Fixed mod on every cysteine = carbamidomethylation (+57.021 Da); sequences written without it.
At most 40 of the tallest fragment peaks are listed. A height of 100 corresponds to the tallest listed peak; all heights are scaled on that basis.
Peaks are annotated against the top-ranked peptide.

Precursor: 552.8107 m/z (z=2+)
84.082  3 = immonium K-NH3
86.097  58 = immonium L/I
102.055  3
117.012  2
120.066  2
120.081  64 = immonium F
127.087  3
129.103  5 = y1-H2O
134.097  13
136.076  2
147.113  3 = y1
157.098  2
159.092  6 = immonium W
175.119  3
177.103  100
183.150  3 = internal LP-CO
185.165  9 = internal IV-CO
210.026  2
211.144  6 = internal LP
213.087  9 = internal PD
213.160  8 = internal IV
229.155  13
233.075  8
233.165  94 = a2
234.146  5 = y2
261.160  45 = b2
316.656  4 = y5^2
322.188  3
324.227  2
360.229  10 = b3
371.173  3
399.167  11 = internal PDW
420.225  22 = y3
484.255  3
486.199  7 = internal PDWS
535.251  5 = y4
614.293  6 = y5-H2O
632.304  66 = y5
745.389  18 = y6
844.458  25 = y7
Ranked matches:
  FIVLPDWSK: confident, 99%
Mods: none | Elemental formula: C55H81N11O13 | Monoisotopic mass: 1103.6015 Da | Share of listed intensity explained: 75% | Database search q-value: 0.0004 | Protein match: Lcl C-terminal domain-containing protein (NITINOP_0132, A0A0S4KRZ4) | Species: Candidatus Nitrospira | Precursor neutral mass: 1103.607 Da

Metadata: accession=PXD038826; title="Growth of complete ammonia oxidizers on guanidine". Sample source (organism): Candidatus Nitrospira inopinata. Enzyme used for proteolysis: trypsin. Precursors were fragmented using HCD; instrument: Q Exactive HF.